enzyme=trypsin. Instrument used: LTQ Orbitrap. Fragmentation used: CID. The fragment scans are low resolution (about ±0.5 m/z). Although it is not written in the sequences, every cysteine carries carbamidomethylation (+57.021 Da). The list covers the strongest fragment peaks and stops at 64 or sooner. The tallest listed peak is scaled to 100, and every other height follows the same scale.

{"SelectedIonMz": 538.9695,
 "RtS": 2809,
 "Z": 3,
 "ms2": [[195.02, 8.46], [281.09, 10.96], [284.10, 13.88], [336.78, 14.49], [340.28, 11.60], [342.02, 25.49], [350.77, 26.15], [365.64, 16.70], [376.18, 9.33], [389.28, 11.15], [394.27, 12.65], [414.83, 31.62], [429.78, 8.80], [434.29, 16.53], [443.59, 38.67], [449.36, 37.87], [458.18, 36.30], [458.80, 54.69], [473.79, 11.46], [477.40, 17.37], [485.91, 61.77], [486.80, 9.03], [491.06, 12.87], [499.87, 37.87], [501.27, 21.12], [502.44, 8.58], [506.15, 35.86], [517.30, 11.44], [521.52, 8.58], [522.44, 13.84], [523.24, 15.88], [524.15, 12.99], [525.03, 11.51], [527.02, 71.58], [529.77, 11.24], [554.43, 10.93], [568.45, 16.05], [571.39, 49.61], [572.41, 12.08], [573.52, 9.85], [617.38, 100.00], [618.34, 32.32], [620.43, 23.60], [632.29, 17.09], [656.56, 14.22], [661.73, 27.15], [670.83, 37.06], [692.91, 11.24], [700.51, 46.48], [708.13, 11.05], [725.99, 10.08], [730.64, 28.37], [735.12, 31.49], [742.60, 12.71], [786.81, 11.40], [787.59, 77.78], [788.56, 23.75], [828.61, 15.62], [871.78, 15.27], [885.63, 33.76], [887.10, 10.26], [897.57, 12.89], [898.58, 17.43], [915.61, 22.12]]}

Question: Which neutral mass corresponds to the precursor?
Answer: 1613.887 Da, found by subtracting 1.00728 from the m/z and multiplying the difference by 3.

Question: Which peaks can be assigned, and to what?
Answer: [(617.38, "y5"), (787.59, "y7"), (571.39, "b5"), (700.51, "b6"), (443.59, "b8++"), (499.87, "b9++"), (670.83, "b12++"), (458.18, "y8++ or b4"), (885.63, "b8"), (618.34, "y5 13C"), (414.83, "b7++"), (735.12, "b13++"), (730.64, "y6"), (350.77, "b6++"), (788.56, "y7 13C"), (915.61, "y8"), (523.24, "y9++"), (828.61, "b7"), (394.27, "y7++"), (572.41, "b5 13C"), (340.28, "b3-NH3"), (389.28, "y3"), (554.43, "b5-NH3")]

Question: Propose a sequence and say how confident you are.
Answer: KDLTLEQGIDIIEK
ID confidence: 0.99

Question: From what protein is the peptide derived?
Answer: Proteasome subunit beta (ACA1_264010, L8H455), residues 148 to 161.

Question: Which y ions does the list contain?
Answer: y3, y5, y6, y7, y8 and y9.

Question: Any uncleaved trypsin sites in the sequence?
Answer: Missed sites: 1, after K1.

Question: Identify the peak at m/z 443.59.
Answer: The peak at m/z 443.59 is assigned to b8++, which represents the first 8 residues (KDLTLEQG), charge 2+.